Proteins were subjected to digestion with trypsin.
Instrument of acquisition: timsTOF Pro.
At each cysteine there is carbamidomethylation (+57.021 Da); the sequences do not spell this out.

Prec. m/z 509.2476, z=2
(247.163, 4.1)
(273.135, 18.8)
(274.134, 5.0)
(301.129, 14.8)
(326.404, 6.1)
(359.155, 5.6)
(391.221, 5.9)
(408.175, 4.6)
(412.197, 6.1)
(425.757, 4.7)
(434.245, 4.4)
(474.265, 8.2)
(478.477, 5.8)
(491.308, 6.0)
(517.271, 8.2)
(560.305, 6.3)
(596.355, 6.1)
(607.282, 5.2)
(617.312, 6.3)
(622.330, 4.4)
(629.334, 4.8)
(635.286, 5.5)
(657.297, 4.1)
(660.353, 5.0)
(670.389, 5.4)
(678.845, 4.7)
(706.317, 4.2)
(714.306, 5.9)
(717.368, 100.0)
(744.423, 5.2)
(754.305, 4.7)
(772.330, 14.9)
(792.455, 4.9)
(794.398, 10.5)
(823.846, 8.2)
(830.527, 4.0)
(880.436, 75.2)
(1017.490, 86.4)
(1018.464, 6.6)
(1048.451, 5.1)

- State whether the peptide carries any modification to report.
  Negative.

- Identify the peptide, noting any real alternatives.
  HYGWLDAR, confident, 99%

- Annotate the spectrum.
  y4 at 474.265; y5 at 660.353; y6 at 717.368; y7 at 880.436; b2 at 301.129; b6 at 772.330; a2 at 273.135; prec at 1017.490

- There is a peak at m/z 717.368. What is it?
  m/z: 717.368 | Ion: y6 | Description: the last 6 residues (GWLDAR), charge 1+

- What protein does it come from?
  Proline iminopeptidase (SAMN05444388_109127, A0A1M5S570), residues 279 to 286.